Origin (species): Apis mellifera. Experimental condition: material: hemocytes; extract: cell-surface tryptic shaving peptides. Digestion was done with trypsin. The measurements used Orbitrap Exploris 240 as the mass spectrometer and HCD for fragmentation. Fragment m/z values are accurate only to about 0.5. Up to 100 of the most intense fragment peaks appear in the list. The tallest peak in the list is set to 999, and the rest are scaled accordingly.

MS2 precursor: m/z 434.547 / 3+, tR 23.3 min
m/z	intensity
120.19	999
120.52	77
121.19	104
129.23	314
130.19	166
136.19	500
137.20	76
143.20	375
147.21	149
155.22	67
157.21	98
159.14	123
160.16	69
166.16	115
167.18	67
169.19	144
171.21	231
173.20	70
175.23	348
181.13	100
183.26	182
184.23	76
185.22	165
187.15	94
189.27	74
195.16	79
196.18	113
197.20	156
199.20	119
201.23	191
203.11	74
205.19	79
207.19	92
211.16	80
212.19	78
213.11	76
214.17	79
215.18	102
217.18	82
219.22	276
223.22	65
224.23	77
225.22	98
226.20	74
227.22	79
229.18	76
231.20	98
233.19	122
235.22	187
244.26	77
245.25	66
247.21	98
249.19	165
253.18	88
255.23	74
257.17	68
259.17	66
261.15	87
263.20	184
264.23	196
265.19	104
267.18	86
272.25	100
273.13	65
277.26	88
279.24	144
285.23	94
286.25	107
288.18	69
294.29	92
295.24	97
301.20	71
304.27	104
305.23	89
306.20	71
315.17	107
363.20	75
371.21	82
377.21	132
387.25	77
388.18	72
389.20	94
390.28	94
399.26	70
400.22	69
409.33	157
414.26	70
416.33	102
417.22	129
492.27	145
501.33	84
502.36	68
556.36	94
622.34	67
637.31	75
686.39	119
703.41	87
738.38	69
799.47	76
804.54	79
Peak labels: 120.19 [F immonium], 143.20 [a(2)], 171.21 [b(2)], 175.23 [y(1)], 286.25 [b(3)], 294.29 [y(2)-H2O], 409.33 [y(3)], 556.36 [y(4)], 703.41 [y(5)], 804.54 [y(6)]
Candidates, best first:
1. AVDDPTFFPHR	98%
Molecular formula: C60H84N16O17 | Bond coverage: 7 of 10 | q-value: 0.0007 | Organism: Apis mellifera | Measured neutral mass: 1300.619 Da | Residues the ladder does not order: A1-V2, D4-P5, P9-H10